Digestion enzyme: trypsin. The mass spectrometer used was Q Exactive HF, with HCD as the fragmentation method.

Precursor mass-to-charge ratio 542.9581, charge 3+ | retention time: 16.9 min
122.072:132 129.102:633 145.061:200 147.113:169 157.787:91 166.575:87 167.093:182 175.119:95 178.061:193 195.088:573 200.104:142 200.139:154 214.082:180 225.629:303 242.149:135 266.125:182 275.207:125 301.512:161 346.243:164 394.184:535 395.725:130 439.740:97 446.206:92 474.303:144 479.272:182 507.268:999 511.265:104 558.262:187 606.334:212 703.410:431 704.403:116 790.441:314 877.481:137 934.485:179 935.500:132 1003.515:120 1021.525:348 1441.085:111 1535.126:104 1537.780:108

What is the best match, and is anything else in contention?
GHAGAIVSGSSGTAQAKK (very high)

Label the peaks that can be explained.
147.113	y1
275.207	y2
346.243	y3
474.303	y4
703.410	y7
790.441	y8
395.725	y8++
877.481	y9
1021.525	y11
511.265	y11++
195.088	b2
266.125	b3
394.184	b5
507.268	b6
606.334	b7
129.102	y1-H2O
1003.515	y11-H2O
167.093	a2
479.272	a6
145.061	internal-SG
200.104	internal-AQ
200.139	internal-AK
242.149	internal-GAI

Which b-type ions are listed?
b2, b3, b5, b6 and b7.

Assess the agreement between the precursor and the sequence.
From the calculated m/z, 542.9568, an error of +2.4 ppm follows.

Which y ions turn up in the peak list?
y1, y2, y3, y4, y7, y8, y9 and y11.

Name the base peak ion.
m/z 507.268 is b6: the first 6 residues (GHAGAI), charge 1+.